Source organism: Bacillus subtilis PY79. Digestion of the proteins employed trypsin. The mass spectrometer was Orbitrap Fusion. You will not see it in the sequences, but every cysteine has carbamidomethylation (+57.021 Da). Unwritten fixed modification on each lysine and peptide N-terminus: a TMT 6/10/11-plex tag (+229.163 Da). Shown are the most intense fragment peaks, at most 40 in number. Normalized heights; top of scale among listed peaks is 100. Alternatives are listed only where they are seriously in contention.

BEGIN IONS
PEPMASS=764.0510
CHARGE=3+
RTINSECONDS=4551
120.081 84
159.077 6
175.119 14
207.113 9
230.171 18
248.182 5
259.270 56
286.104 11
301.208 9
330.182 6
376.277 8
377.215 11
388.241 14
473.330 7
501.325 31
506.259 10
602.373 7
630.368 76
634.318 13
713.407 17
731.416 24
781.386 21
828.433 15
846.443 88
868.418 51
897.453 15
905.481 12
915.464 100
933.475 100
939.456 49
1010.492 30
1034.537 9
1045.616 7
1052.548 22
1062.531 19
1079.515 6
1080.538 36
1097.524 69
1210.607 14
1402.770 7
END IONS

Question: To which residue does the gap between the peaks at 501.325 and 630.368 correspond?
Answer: Peak-to-peak difference 129.043; matches glutamate (E), residue mass 129.043.

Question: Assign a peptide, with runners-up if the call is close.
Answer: ASLETDSFLSAASFQETTR (0.99)

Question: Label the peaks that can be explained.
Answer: 120.081 F immonium; 159.077 internal SA; 175.119 y1; 230.171 cleaved tag; 301.208 b1; 377.215 y3; 388.241 b2; 473.330 a3; 501.325 b3; 506.259 y4; 602.373 a4; 630.368 b4; 634.318 y5; 713.407 b5-H2O; 731.416 b5; 781.386 y6; 828.433 b6-H2O; 846.443 b6; 868.418 y7; 905.481 a7; 915.464 b7-H2O; 933.475 b7; 939.456 y8; 1010.492 y9; 1052.548 a8; 1062.531 b8-H2O; 1079.515 y10-H2O; 1080.538 b8; 1097.524 y10; 1210.607 y11